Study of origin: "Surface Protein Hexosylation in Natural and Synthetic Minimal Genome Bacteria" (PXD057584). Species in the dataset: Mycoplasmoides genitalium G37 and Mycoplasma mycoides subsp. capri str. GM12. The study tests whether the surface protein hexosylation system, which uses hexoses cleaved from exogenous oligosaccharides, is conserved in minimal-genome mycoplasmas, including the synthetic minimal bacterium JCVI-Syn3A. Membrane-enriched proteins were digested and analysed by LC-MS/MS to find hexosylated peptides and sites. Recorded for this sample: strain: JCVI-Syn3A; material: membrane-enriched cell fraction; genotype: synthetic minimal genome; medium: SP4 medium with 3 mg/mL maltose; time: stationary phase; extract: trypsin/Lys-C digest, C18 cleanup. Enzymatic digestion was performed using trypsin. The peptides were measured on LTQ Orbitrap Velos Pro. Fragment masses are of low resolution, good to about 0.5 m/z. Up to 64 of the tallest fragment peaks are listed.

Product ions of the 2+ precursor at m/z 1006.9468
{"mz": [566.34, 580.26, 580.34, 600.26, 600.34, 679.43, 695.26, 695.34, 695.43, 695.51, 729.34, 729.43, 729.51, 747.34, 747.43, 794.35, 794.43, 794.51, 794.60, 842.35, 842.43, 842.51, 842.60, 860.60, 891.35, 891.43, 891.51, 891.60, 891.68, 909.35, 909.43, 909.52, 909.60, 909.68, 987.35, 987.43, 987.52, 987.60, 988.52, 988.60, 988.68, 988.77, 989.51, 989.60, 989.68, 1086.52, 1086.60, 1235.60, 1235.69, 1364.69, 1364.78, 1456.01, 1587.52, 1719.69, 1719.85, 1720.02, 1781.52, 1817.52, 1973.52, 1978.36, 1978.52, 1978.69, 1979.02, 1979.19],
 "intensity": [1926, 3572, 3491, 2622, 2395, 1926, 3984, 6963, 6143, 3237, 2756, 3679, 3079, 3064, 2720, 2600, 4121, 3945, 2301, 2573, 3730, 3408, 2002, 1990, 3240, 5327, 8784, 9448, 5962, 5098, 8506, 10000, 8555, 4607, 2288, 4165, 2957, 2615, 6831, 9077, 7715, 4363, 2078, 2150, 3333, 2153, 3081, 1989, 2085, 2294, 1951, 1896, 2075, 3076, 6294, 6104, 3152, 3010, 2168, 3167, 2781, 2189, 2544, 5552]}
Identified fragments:
580.26	y5
695.34	y6
747.34	y13²⁺
794.43	y7
909.52	y8
987.52	b9-H2O
1086.60	b10-H2O
1235.69	y11
1364.69	y12
Best hit: EYLGGEENIVDVDSC(+57.02)ASR
Confidence in the match: 90%
Other candidates: none
Monoisotopic mass: 2011.8793 Da
Precursor error: -0.1 ppm
Order not shown by the fragments: E1-G5, N8-V10, S14-R18